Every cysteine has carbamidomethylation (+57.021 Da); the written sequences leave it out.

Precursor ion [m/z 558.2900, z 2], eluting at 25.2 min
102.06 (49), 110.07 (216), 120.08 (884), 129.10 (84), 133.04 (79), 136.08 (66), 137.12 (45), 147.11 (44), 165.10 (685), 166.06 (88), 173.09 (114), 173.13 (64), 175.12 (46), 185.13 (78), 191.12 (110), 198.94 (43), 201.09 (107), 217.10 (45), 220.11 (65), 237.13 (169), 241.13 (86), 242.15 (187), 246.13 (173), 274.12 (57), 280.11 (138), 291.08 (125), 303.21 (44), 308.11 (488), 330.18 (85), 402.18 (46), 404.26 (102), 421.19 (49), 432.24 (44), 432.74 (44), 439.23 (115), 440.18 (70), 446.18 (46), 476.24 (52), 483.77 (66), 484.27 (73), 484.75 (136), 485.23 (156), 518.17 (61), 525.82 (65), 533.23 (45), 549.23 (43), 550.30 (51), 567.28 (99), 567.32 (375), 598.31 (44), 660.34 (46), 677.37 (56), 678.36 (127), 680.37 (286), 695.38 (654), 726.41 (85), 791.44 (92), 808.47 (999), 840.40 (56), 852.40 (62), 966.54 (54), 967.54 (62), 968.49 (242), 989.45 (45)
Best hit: FCLQYTRK
Estimated probability: 90%
Other possibilities: none
Mods: only the fixed ones; Mass error: +5.5 ppm; Intensity explained: 58%; Backbone bonds with an ion: 7 of 7; Protein match: Eukaryotic translation initiation factor 3 subunit A (EIF3A, Q14152); Organism: Homo sapiens; Observed mass: 1114.565 Da; Order taken from the database: none
Marked peaks:
m/z 147.11: y1
m/z 303.21: y2
m/z 404.26: y3
m/z 567.32: y4
m/z 695.38: y5
m/z 808.47: y6
m/z 968.49: y7
m/z 484.75: y7++
m/z 308.11: b2
m/z 421.19: b3
m/z 485.23: b7++
m/z 129.10: y1-H2O
m/z 677.37: y5-H2O
m/z 678.36: y5-NH3
m/z 791.44: y6-NH3
m/z 280.11: a2
m/z 242.15: internal LQ
m/z 246.13: internal CL-CO
m/z 274.12: internal CL
m/z 402.18: internal CLQ
m/z 120.08: Imm-F
m/z 133.04: Imm-C(cam)
m/z 136.08: Imm-Y

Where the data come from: The sample comes from Homo sapiens. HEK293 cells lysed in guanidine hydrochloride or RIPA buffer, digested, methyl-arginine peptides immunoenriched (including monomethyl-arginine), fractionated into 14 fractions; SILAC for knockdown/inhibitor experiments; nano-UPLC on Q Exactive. The sample: strain: HEK293; material: cells; extract: total proteome; method: SILAC labelling; fraction: 01. Protein digestion was performed with trypsin. Fragment ions were generated by HCD.